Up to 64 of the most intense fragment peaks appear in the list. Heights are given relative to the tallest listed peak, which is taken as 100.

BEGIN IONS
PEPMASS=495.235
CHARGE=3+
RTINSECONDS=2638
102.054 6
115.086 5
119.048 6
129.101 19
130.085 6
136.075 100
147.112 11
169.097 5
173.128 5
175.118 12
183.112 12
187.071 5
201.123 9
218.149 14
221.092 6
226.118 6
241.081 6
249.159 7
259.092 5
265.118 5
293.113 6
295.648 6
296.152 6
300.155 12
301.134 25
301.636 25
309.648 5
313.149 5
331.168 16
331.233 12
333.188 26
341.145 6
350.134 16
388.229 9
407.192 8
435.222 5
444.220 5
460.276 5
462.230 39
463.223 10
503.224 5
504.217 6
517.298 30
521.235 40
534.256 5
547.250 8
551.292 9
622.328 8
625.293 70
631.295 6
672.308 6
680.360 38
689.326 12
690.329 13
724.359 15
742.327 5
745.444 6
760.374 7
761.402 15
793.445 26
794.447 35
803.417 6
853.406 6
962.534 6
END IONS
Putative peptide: LSATEEEVYEASR - 99%
Formula: C62H98N16O26
Intensity explained: 36%
Bond coverage: 7 of 12
Taxon: Pisum sativum
Precursor neutral mass: 1482.683 Da
Annotation:
* 175.118 = y1
* 333.188 = y3
* 462.230 = y4
* 625.293 = y5
* 313.149 = y5 2+
* 724.359 = y6
* 853.406 = y7
* 201.123 = b2
* 631.295 = b6
* 444.220 = y4-H2O
* 183.112 = b2-H2O
* 742.327 = b7-H2O
* 173.128 = a2
* 102.054 = imm E
* 136.075 = imm Y
Probable co-eluting peptide: YDKNPALYGELAK, charge 3, m/z 494.59; its peaks: y1 147.112, y2 218.149, y3 331.233, b3 407.192, y4 460.276, y5 517.298, b4 521.235, y6 680.360, b6 689.326, y7 793.445

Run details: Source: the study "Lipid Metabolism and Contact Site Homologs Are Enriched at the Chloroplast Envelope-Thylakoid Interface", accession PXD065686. Source species: Lathyrus oleraceus. Recorded for this sample: material: chloroplast membrane fraction; extract: sucrose gradient membrane fraction, in-gel tryptic digest. For digestion, trypsin was used. Instrument used: Orbitrap Eclipse.